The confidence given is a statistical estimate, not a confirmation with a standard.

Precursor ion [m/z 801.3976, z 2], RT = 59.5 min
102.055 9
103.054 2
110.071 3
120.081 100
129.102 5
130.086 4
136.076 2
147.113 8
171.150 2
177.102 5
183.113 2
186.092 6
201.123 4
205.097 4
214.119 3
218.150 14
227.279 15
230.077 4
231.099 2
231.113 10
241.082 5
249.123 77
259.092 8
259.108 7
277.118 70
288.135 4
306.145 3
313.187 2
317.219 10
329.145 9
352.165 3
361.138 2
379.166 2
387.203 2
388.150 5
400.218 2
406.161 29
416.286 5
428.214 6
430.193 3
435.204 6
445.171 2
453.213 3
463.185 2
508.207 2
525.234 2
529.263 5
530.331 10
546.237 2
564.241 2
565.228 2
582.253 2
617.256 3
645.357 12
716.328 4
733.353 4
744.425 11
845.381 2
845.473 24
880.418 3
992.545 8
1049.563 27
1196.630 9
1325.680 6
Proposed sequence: FEEFGFTVDNVVAK (prob. 99%)
Molecular formula: C75H108N16O23; Theoretical neutral mass: 1600.7773 Da; Backbone bonds with an ion: 12 of 13; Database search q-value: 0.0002; Neutral mass: 1600.781 Da; Peptide ends: one end was not made by the enzyme
Marked peaks: 102.055 (E immonium) | 120.081 (F immonium) | 129.102 (y1-H2O) | 130.086 (y1-NH3) | 147.113 (y1) | 177.102 (internal FG-CO) | 201.123 (y2-NH3) | 205.097 (internal FG) | 214.119 (internal NV) | 218.150 (y2) | 230.077 (internal DN) | 231.099 (internal EE-CO) | 241.082 (internal EE-H2O) | 249.123 (a2) | 259.092 (internal EE) | 259.108 (b2-H2O) | 277.118 (b2) | 288.135 (internal GFT-H2O) | 306.145 (internal GFT) | 313.187 (internal NVV) | 317.219 (y3) | 329.145 (internal VDN) | 352.165 (internal FGF) | 388.150 (b3-H2O) | 406.161 (b3) | 416.286 (y4) | 428.214 (internal VDNV) | 430.193 (internal TVDN) | 453.213 (internal FGFT) | 463.185 (internal EEFG) | 530.331 (y5) | 645.357 (y6) | 744.425 (y7) | 845.473 (y8) | 992.545 (y9) | 1049.563 (y10) | 1196.630 (y11) | 1325.680 (y12)

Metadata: Peptides were generated by digestion with trypsin. MS2 fragmentation method: HCD.